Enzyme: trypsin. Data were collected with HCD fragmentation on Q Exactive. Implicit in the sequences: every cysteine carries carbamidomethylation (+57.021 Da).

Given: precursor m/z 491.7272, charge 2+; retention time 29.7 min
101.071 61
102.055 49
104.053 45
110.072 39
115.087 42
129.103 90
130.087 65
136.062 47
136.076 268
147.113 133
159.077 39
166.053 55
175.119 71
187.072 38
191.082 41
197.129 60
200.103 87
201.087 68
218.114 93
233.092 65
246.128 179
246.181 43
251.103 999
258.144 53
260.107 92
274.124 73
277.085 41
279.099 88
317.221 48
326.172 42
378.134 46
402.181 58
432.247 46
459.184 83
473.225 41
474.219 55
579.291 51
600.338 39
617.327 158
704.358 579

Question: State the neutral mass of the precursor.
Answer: 981.440 Da, found by subtracting 1.00728 from the m/z and multiplying the difference by 2.

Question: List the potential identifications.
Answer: {"DYSGQDAVK": "99%"}

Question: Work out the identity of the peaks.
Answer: [(101.071, "imm(Q)"), (129.103, "y1-H2O"), (130.087, "y1-NH3"), (136.076, "imm(Y)"), (147.113, "y1"), (159.077, "DA-CO internal"), (187.072, "DA internal"), (246.181, "y2"), (251.103, "a2"), (279.099, "b2"), (317.221, "y3"), (432.247, "y4"), (617.327, "y6"), (704.358, "y7")]